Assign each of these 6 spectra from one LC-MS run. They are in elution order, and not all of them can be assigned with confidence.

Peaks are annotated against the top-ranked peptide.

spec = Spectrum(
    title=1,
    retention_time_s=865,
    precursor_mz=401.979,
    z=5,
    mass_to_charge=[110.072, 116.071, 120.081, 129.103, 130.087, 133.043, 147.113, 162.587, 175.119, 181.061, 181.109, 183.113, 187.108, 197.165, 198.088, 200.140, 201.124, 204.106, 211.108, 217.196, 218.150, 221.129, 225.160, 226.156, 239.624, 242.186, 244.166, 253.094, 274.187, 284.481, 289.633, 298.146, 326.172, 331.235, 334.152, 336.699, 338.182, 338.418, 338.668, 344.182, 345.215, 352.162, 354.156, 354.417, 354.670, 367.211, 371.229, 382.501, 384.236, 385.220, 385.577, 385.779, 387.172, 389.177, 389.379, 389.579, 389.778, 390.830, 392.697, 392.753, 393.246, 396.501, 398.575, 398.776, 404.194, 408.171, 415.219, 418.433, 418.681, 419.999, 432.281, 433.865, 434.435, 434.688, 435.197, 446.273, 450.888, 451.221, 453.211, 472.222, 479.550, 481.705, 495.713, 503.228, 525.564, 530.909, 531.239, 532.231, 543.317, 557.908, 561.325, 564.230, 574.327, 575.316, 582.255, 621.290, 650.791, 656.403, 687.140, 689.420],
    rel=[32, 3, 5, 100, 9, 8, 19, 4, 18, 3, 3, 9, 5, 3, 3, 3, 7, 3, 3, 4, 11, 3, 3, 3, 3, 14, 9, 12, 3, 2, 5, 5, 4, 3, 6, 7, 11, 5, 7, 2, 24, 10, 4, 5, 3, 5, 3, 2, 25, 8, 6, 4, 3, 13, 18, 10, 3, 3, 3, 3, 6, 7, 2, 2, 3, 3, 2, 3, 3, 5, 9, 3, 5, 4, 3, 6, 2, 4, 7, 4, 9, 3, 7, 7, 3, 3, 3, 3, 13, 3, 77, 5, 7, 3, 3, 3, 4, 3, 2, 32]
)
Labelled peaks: [(147.113, "y1"), (244.166, "y2"), (404.194, "y3"), (564.230, "y4"), (408.171, "y6²⁺"), (481.705, "y7²⁺"), (532.231, "y8²⁺"), (433.865, "y10³⁺"), (479.550, "y11³⁺"), (503.228, "y12³⁺"), (253.094, "b2"), (352.162, "b3"), (354.156, "b6²⁺"), (472.222, "b8²⁺"), (129.103, "y1-H2O"), (130.087, "y1-NH3"), (226.156, "y2-H2O"), (387.172, "y3-NH3"), (334.152, "b3-H2O"), (435.197, "b4-CH4SO"), (389.177, "parent-CH4SO⁵⁺"), (398.575, "parent-NH3⁵⁺"), (110.072, "imm. H"), (120.081, "imm. F"), (133.043, "imm. C(cam)"), (389.379, "parent-CH4SO⁵⁺ 13C"), (389.579, "parent-CH4SO⁵⁺ 13C2"), (389.778, "parent-CH4SO⁵⁺ 13C3"), (398.776, "parent-NH3⁵⁺ 13C")]
First choice: HDVM(+15.99)AHVHTFGH(+57.02)C(+57.02)C(+57.02)PK
Certainty: favoured
Lower-ranked matches: none

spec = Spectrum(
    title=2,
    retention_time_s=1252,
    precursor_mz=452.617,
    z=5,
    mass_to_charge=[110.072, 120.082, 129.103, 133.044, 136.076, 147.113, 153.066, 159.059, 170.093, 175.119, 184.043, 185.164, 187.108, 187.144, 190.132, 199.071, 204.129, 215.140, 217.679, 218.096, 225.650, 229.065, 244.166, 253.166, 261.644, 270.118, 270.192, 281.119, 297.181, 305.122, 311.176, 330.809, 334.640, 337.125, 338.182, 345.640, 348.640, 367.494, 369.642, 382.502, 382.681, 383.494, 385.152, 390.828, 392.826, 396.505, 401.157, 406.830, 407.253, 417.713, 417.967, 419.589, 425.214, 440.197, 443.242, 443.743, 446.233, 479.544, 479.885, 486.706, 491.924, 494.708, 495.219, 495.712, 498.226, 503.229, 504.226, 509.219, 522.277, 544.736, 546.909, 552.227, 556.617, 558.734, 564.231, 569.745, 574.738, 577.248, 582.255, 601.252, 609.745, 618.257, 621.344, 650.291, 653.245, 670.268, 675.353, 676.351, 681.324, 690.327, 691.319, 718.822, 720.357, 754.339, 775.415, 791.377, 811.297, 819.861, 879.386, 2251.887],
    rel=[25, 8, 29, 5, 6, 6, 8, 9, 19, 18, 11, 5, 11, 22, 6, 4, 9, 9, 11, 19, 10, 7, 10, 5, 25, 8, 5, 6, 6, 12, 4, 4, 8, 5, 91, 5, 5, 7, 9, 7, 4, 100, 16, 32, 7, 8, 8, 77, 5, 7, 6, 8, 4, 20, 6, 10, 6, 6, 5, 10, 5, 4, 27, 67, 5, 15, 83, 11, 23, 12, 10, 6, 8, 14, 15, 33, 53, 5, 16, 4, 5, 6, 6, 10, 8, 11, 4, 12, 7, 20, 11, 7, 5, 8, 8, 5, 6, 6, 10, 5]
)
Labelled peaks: [(147.113, "y1"), (244.166, "y2"), (564.231, "y4"), (650.291, "y10²⁺"), (718.822, "y11²⁺"), (479.544, "y11³⁺"), (754.339, "y12²⁺"), (503.229, "y12³⁺"), (819.861, "y13²⁺"), (546.909, "y13³⁺"), (270.192, "b2"), (407.253, "b3"), (204.129, "b3²⁺"), (522.277, "b4"), (261.644, "b4²⁺"), (621.344, "b5"), (311.176, "b5²⁺"), (129.103, "y1-H2O"), (253.166, "b2-NH3"), (110.072, "imm. H"), (120.082, "imm. F"), (133.044, "imm. C(cam)")]
First choice: LRHDVMAHVHTFGH(+57.02)C(+57.02)C(+57.02)PK
Certainty: outside chance
Lower-ranked matches: LRHDVMAHVH(+57.02)TFGHC(+57.02)C(+57.02)PK [outside chance]
Localization is not certain.

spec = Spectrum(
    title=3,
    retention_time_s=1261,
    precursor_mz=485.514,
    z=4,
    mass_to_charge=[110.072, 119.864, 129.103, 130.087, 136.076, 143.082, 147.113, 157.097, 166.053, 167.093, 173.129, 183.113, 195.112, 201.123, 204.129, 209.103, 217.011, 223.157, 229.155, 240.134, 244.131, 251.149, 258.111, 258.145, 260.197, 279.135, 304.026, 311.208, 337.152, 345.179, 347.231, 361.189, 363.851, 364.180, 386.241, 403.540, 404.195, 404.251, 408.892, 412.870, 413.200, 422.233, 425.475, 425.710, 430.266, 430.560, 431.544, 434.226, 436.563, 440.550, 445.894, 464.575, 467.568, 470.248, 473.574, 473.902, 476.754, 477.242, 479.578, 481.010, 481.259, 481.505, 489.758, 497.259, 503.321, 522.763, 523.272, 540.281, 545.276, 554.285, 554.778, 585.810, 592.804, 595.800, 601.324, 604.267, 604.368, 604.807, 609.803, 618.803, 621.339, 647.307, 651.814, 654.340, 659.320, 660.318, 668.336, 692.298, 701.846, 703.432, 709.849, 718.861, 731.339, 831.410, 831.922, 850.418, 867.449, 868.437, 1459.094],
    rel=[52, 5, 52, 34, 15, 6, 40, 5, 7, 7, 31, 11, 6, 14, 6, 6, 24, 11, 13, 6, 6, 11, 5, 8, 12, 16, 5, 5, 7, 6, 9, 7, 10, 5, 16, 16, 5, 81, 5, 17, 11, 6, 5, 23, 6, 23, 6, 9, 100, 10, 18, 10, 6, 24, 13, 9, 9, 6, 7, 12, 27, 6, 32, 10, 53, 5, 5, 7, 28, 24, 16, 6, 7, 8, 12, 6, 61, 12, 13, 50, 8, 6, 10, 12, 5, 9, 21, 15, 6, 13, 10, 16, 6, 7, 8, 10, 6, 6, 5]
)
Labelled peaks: [(147.113, "y1"), (260.197, "y2"), (347.231, "y3"), (404.251, "y4"), (503.321, "y5"), (604.368, "y6"), (703.432, "y7"), (481.259, "y9²⁺"), (601.324, "y15³⁺"), (251.149, "b2"), (204.129, "b3²⁺"), (361.189, "b5²⁺"), (850.418, "b6"), (425.710, "b6²⁺"), (489.758, "b7²⁺"), (554.285, "b8²⁺"), (618.803, "b9²⁺"), (412.870, "b9³⁺"), (668.336, "b10²⁺"), (445.894, "b10³⁺"), (718.861, "b11²⁺"), (479.578, "b11³⁺"), (129.103, "y1-H2O"), (130.087, "y1-NH3"), (386.241, "y4-H2O"), (545.276, "b8-H2O²⁺"), (609.803, "b9-H2O²⁺"), (709.849, "b11-H2O²⁺"), (831.410, "b14-H2O²⁺"), (831.922, "b14-NH3²⁺"), (223.157, "a2"), (481.010, "parent-H2O⁴⁺"), (157.097, "int VG"), (173.129, "int VT-CO"), (183.113, "int VT-H2O"), (201.123, "int VT"), (240.134, "int EK-H2O"), (244.131, "int VGS"), (258.145, "int EK"), (345.179, "int TVGS"), (110.072, "imm. H")]
First choice: HLRQE(+57.02)EKEEVTVGSLK
Certainty: uncertain
Lower-ranked matches: HLRQEE(+57.02)KEEVTVGSLK [outside chance]
Localization is not certain.

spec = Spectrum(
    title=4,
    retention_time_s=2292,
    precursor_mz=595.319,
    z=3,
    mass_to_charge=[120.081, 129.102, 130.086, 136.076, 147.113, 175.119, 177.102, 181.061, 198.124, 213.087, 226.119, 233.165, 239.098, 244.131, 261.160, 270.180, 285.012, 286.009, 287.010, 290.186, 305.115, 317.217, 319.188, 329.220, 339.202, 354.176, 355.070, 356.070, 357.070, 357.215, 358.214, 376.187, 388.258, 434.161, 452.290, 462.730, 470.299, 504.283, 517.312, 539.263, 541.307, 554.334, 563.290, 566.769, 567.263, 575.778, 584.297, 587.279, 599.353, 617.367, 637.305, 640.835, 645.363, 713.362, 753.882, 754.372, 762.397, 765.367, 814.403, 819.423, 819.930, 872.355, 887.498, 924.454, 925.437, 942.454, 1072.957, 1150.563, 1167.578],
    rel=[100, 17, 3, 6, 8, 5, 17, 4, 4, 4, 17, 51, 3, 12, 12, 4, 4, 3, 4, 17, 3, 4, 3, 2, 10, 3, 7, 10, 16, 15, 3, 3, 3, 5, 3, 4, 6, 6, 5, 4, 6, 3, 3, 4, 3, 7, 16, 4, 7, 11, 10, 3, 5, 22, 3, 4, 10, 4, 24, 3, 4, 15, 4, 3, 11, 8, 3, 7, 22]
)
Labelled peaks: [(147.113, "y1"), (317.217, "y3"), (388.258, "y4"), (541.307, "y5"), (713.362, "y7"), (814.403, "y8"), (942.454, "y9"), (1167.578, "y11"), (584.297, "y11²⁺"), (640.835, "y12²⁺"), (762.397, "y14²⁺"), (261.160, "b2"), (376.187, "b3"), (504.283, "b4"), (617.367, "b5"), (819.423, "b15²⁺"), (129.102, "y1-H2O"), (130.086, "y1-NH3"), (924.454, "y9-H2O"), (925.437, "y9-NH3"), (462.730, "y9-H2O²⁺"), (1150.563, "y11-NH3"), (575.778, "y11-NH3²⁺"), (244.131, "b4-NH3²⁺"), (599.353, "b5-H2O"), (753.882, "b14-H2O²⁺"), (754.372, "b14-NH3²⁺"), (233.165, "a2"), (198.124, "int PQ-CO"), (226.119, "int PQ"), (339.202, "int LPQ"), (354.176, "int PQQ"), (357.215, "int LDK"), (470.299, "int LDKL"), (120.081, "imm. F"), (819.930, "b15²⁺ 13C")]
First choice: FLDKLPQQTGDH(+15.99)AGIK
Certainty: probable
Lower-ranked matches: none
Modified residues: oxidation on H12
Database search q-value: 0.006

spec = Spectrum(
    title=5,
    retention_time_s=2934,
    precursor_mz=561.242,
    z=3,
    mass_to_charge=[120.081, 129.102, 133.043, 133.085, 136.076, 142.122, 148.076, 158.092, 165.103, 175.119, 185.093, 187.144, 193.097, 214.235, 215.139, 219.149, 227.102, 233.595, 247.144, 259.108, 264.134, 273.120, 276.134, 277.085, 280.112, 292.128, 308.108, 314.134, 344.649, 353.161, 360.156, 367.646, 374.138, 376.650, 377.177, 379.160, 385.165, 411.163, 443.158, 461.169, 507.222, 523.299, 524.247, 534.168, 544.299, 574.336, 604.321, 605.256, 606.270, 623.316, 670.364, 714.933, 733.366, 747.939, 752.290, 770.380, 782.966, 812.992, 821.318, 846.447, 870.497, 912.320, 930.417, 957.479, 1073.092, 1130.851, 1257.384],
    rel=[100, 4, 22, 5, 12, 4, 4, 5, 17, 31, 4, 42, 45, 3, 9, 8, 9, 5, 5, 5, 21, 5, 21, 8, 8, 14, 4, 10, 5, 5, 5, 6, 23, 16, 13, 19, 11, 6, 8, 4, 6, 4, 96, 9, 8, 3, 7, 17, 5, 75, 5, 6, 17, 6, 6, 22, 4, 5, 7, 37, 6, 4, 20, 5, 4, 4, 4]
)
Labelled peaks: [(175.119, "y1"), (377.177, "y3"), (524.247, "y4"), (623.316, "y5"), (770.380, "y6"), (930.417, "y7"), (292.128, "b2"), (379.160, "b3"), (605.256, "b5"), (752.290, "b6"), (912.320, "b7"), (158.092, "y1-NH3"), (273.120, "y2-NH3"), (360.156, "y3-NH3"), (507.222, "y4-NH3"), (193.097, "a1"), (264.134, "a2"), (185.093, "int SP"), (219.149, "int FV-CO"), (227.102, "int PE"), (247.144, "int FV"), (277.085, "int EM(+15.99)"), (280.112, "int C(+57.02)F-CO"), (308.108, "int C(+57.02)F"), (314.134, "int SPE"), (374.138, "int PEM(+15.99)"), (461.169, "int SPEM(+15.99)"), (534.168, "int PEM(+15.99)C(+57.02)"), (120.081, "imm. F"), (133.043, "imm. C(cam)"), (136.076, "imm. Y")]
First choice: (+57.02)-YASPEM(+15.99)C(+57.02)FVFSDR
Certainty: favoured
Lower-ranked matches: none

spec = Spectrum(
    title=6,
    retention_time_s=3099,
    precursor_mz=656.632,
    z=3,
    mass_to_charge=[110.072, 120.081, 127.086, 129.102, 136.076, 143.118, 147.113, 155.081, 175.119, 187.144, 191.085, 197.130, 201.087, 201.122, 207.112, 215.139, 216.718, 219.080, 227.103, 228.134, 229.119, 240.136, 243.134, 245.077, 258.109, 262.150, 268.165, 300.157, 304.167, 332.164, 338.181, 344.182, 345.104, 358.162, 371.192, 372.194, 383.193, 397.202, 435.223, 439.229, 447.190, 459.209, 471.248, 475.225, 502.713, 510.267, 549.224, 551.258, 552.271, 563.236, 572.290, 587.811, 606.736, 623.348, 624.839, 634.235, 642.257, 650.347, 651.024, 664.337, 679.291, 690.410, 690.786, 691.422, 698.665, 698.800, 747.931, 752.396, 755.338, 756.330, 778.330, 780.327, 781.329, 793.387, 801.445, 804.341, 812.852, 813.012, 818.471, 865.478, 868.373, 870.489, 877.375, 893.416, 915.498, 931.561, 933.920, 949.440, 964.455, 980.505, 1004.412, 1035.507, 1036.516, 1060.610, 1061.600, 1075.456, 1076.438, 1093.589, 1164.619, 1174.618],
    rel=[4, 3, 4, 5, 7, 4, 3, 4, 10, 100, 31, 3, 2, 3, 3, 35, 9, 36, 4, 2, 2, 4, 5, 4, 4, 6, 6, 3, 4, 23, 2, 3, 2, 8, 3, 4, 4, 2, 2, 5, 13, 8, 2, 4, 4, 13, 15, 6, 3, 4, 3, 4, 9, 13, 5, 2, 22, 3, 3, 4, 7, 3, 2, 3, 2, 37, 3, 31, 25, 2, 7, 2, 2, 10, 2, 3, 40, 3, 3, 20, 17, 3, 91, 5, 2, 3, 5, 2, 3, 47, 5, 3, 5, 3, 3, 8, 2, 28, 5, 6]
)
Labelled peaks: [(175.119, "y1"), (563.236, "y4"), (778.330, "y6"), (1004.412, "y8"), (502.713, "y8²⁺"), (1075.456, "y9"), (606.736, "y10²⁺"), (642.257, "y11²⁺"), (698.800, "y12²⁺"), (755.338, "y13²⁺"), (812.852, "y14²⁺"), (877.375, "y15²⁺"), (933.920, "y16²⁺"), (215.139, "b2"), (344.182, "b3"), (459.209, "b4"), (572.290, "b5"), (893.416, "b8"), (964.455, "b9"), (804.341, "y14-NH3²⁺"), (868.373, "y15-H2O²⁺"), (197.130, "b2-H2O"), (187.144, "a2"), (201.122, "int DI-CO"), (227.103, "int PE"), (229.119, "int DI"), (243.134, "int LE"), (245.077, "int ED"), (358.162, "int LED"), (435.223, "int ILAD(+21.98)"), (471.248, "int LEDI")]
First choice: TLEDILADAPESQNNC(+57.02)R with a sodium ion in place of a proton (+21.982 Da) (unlocalised)
Certainty: probable
Lower-ranked matches: none

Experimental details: Source species: Homo sapiens. Proteolysis: trypsin. Spectra were recorded on Q Exactive using HCD fragmentation.